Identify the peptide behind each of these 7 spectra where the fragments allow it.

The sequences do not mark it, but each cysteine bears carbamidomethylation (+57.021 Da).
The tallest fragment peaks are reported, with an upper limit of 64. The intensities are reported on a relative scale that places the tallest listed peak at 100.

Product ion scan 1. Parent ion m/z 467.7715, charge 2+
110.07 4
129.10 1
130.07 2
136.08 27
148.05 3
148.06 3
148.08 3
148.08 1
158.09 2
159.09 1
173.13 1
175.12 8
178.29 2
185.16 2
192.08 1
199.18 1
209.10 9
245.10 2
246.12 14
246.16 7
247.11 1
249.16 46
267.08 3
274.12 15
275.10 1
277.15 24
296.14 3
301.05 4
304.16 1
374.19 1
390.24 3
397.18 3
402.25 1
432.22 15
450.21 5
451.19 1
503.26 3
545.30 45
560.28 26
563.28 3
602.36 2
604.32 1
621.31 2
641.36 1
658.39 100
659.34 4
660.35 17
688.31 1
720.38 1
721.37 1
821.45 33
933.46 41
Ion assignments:
- 175.12: y(1)
- 304.16: y(2)
- 432.22: y(3)
- 545.30: y(4)
- 658.39: y(5)
- 821.45: y(6)
- 277.15: b(2)
- 390.24: b(3)
- 158.09: y(1)-NH3
- 641.36: y(5)-NH3
- 249.16: a(2)
- 136.08: immonium Y
Putative IDs:
1. LYILQER (confidence 0.95)
Precursor error: +0.1 ppm | Explained intensity: 61% | Order not shown by the fragments: none

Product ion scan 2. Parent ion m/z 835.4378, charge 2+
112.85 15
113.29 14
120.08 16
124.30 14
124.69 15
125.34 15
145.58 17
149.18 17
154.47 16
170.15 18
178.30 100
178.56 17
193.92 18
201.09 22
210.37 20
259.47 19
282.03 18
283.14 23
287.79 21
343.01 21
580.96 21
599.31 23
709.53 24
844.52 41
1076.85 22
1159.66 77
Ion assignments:
- 844.52: y(8)
- 1159.66: y(11)
- 201.09: b(2)
- 120.08: immonium F
Putative IDs:
1. AEFYSEVLTLVVDGK (confidence 0.60)

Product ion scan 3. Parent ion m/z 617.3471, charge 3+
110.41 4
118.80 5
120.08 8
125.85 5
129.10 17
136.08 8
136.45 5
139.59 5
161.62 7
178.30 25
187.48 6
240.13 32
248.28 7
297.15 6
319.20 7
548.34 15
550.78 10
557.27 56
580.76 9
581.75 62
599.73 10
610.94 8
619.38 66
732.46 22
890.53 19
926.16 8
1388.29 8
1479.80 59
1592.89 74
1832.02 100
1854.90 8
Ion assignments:
- 548.34: y(5)
- 619.38: y(6)
- 732.46: y(7)
- 890.53: y(9)
- 1479.80: y(14)
- 1592.89: y(15)
- 129.10: y(1)-H2O
- 240.13: b(2)-H2O
- 550.78: b(10)-H2O^2
- 120.08: immonium F
Putative IDs:
1. EKIFEALESALATATKK (confidence 0.90)
Precursor error: -0.1 ppm | Explained intensity: 47% | Order not shown by the fragments: E1-K2, F4-E8, S9-A10, T13-K17

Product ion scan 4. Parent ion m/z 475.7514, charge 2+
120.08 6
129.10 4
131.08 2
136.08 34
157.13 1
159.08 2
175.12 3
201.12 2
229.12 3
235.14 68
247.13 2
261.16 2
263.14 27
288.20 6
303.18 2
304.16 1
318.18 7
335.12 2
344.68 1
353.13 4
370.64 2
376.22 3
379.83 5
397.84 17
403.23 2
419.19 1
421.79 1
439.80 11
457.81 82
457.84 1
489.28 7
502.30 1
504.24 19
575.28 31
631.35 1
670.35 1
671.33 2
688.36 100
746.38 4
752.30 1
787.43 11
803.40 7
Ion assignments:
- 261.16: y(2)
- 318.18: y(3)
- 504.24: y(5)
- 575.28: y(6)
- 688.36: y(7)
- 344.68: y(7)^2
- 787.43: y(8)
- 263.14: b(2)
- 376.22: b(3)
- 129.10: y(1)-H2O
- 670.35: y(7)-H2O
- 671.33: y(7)-NH3
- 235.14: a(2)
- 136.08: immonium Y
Putative IDs:
1. YVLAGEGNK (confidence 0.99)
Precursor error: +1.4 ppm | Explained intensity: 63% | Order not shown by the fragments: G5-E6, N8-K9

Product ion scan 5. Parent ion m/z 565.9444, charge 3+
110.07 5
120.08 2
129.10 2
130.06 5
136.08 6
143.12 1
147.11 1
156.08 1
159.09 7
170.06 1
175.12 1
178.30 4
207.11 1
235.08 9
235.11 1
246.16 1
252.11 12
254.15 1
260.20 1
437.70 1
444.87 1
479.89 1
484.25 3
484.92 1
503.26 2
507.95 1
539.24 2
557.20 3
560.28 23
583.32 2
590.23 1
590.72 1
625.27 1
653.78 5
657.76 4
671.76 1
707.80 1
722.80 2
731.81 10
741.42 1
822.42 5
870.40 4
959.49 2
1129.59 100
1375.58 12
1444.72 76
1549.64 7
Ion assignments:
- 175.12: y(1)
- 246.16: y(2)
- 959.49: y(8)
- 1444.72: y(13)
- 252.11: b(2)
- 437.70: b(8)^2
- 235.08: b(2)-NH3
- 254.15: int(PGV)
- 110.07: immonium H
- 120.08: immonium F
Putative IDs:
1. NHPGVMTHVCGLFAR (confidence 0.90)
Precursor error: -1.2 ppm | Explained intensity: 33% | Order not shown by the fragments: N1-H2, P3-T7, V9-F13

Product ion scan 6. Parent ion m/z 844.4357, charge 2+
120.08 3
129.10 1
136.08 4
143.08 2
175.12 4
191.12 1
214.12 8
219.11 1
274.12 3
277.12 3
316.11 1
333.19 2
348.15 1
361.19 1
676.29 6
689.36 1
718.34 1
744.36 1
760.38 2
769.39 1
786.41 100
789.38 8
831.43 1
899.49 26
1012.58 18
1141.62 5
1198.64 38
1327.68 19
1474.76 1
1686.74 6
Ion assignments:
- 175.12: y(1)
- 689.36: y(6)
- 786.41: y(7)
- 899.49: y(8)
- 1012.58: y(9)
- 1141.62: y(10)
- 1198.64: y(11)
- 1327.68: y(12)
- 1474.76: y(13)
- 143.08: b(2)
- 214.12: b(3)
- 361.19: b(4)
- 676.29: b(7)
- 789.38: b(8)
- 769.39: y(7)-NH3
- 333.19: a(4)
- 191.12: int(AF-CO)
- 219.11: int(AF)
- 277.12: int(FE)
- 316.11: int(EGE)
- 348.15: int(AFE)
- 120.08: immonium F
Putative IDs:
1. AAAFEGELIPASQIDR (confidence 0.99)
Precursor error: -0.5 ppm | Explained intensity: 93% | Order not shown by the fragments: A11-D15

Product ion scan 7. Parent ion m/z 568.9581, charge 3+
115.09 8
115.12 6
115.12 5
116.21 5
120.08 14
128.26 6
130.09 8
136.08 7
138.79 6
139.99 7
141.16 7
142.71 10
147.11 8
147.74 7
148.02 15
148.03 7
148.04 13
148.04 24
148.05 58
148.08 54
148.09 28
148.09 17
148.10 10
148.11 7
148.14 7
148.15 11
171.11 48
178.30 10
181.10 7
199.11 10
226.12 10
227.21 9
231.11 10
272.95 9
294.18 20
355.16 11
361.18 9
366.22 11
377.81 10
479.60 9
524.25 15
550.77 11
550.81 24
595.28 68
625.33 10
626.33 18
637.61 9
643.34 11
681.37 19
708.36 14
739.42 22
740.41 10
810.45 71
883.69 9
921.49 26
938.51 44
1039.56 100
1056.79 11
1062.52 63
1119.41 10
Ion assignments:
- 361.18: y(3)
- 181.10: y(3)^2
- 524.25: y(4)
- 595.28: y(5)
- 708.36: y(6)
- 1062.52: y(9)
- 643.34: b(5)
- 740.41: b(6)
- 625.33: b(5)-H2O
- 136.08: immonium Y
Putative IDs:
1. WELTIPQELAYGER (confidence 0.90)
Precursor error: +0.3 ppm | Explained intensity: 19% | Order not shown by the fragments: W1-I5, Q7-E8, G12-R14

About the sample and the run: The protease used was trypsin. What were the spectra measured on? Orbitrap Fusion Lumos. Fragment peaks have been charge-reduced to 1+ wherever their charge could be determined.